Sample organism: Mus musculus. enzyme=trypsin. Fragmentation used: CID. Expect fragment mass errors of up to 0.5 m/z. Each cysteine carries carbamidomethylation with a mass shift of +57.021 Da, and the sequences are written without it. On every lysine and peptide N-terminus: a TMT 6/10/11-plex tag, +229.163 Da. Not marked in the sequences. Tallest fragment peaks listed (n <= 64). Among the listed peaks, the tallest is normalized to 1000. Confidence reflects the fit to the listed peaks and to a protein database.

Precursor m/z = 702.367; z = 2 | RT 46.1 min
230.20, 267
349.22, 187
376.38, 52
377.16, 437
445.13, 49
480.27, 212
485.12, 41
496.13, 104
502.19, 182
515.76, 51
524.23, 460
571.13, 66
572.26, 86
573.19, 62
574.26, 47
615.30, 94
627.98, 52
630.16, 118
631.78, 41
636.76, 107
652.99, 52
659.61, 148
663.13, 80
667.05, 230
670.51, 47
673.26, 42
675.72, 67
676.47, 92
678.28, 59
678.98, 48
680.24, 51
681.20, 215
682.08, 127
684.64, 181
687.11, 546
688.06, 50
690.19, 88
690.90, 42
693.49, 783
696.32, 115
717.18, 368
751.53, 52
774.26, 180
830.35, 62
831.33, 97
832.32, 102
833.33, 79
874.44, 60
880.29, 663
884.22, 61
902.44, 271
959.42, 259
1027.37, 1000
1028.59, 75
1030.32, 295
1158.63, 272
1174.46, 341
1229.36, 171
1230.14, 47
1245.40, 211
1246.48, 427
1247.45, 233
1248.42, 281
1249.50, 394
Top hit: FFYSQGAQAR (99%)
Mods: only the fixed ones | Molecular formula: C62[13C]4H95N16[15N]O17 | Matched intensity: 52% | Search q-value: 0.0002 | Species: Mus musculus | Measured neutral mass: 1402.719 Da | Residues whose order the peaks leave open: Q8-R10
Explained peaks: 349.22 [a(1)], 377.16 [b(1)], 445.13 [y(4)], 485.12 [y(5)-NH3], 496.13 [a(2)], 502.19 [y(5)], 524.23 [b(2)], 630.16 [y(6)], 687.11 [b(3)], 688.06 [b(3) iso1], 693.49 [parent-H2O(2+)], 717.18 [y(7)], 774.26 [b(4)], 874.44 [a(5)], 880.29 [y(8)], 884.22 [b(5)-H2O], 902.44 [b(5)], 959.42 [b(6)], 1027.37 [y(9)], 1030.32 [b(7)]